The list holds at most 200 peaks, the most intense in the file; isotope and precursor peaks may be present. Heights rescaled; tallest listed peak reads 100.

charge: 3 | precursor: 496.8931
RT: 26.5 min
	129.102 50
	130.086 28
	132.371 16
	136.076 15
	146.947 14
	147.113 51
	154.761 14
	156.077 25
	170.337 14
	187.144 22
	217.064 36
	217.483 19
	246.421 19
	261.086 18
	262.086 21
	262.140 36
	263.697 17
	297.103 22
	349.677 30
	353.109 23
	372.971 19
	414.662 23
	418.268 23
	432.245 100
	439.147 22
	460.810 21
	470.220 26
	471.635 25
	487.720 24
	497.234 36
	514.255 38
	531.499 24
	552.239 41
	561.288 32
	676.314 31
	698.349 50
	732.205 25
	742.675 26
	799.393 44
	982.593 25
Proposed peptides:
  M[Oxidation]NEADLTHEGLDK	0.99
PTMs: oxidation on M1
Chemical formula: C60H97N17O25S
Calculated monoisotopic mass: 1487.6562 Da
Precursor error: +0.8 ppm
Intensity explained: 42%
Cleavages seen: 8 of 12
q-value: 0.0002
From protein: Photosynthetic reaction center subunit H (THSYN_31405, A0A2K8UJT6)
Location: 116-128
Precursor neutral mass: 1487.657 Da
Ions assigned: 129.10 y1-H2O, 130.09 y1-NH3, 147.11 y1, 262.09 b2, 262.14 y2, 349.68 y6²⁺, 432.25 y4, 514.26 y9²⁺, 561.29 y5, 698.35 y6, 799.39 y7

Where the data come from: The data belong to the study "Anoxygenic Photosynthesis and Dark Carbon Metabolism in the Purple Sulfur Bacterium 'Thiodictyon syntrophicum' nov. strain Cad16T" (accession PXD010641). Species: Candidatus Thiodictyon syntrophicum str. Cad16. Cell pellets lysed in sodium deoxycholate, sonicated, digested with iST kit; nanoLC C18 column, Q Exactive DDA, label-free quantification with MaxQuant. Conditions of this sample: strain: Cad16T; genome: GCA_002813775.1; material: cells from in situ dialysis bag culture; medium: autotrophic Pfennig's medium II; setting: Lake Cadagno chemocline, in situ. Proteins were subjected to digestion with trypsin. Instrument used: Q Exactive. Fragmentation used: HCD.